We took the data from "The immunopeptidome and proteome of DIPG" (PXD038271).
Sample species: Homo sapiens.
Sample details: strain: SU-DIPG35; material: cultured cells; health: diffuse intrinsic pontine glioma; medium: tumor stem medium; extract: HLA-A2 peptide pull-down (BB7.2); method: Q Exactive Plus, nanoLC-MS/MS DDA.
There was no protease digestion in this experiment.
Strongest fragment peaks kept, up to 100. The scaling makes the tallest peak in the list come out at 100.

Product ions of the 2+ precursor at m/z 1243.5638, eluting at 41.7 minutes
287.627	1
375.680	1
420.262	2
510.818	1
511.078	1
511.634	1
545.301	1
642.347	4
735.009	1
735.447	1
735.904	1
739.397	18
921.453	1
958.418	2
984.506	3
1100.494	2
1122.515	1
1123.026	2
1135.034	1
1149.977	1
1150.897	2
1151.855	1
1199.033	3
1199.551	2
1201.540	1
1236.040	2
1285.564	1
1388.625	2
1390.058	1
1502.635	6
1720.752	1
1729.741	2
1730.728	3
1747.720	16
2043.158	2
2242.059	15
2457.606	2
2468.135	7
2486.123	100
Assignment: (+42.01)-SDEREVAEAATGEDASSPPPKTEA, probability 0.90
PTMs: acetylation on the N-terminus
Chemical formula: C101H160N28O45
Calculated mass: 2485.1092 Da
Bond coverage: 9 of 23
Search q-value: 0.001
Protein match: Synaptic vesicle membrane protein VAT-1 homolog (VAT1, Q99536)
Position in protein: 2-25
Species: Homo sapiens
Peak assignments: 420.262: internal PPPK; 545.301: y5+; 642.347: y6+; 739.397: y7+; 958.418: b8+; 984.506: y10+; 1100.494: b10+; 1199.033: b23++; 1201.540: b11+; 1502.635: b14+; 1729.741: b17-H2O+; 1730.728: b17-NH3+; 1747.720: b17+; 2242.059: y22+; 2486.123: prec+